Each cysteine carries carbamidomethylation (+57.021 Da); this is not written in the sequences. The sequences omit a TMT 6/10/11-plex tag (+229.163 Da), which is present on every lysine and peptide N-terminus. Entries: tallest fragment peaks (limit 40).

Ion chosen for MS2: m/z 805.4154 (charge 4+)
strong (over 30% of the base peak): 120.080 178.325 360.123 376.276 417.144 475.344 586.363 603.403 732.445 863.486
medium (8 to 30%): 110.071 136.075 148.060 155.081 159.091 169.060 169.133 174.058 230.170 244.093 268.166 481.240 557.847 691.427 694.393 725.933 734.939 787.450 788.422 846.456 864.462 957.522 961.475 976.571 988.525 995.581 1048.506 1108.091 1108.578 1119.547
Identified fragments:
m/z 120.080: imm. F
m/z 136.075: imm. Y
m/z 230.170: whole tag
m/z 481.240: y8^2+
m/z 694.393: b4
m/z 961.475: y8
m/z 1048.506: y9
m/z 1119.547: y10
Candidates, best first:
1. TLSYPQTNVFVICFSIASPPSYENVR: low
Measured neutral mass: 3217.632 Da

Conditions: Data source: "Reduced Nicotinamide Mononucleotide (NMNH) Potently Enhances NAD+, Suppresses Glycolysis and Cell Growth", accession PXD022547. Species sampled: Homo sapiens. Sample conditions: material: cultured cells. The digestion used trypsin. The fragmentation method was HCD, and the measurements were made on Orbitrap Fusion Lumos.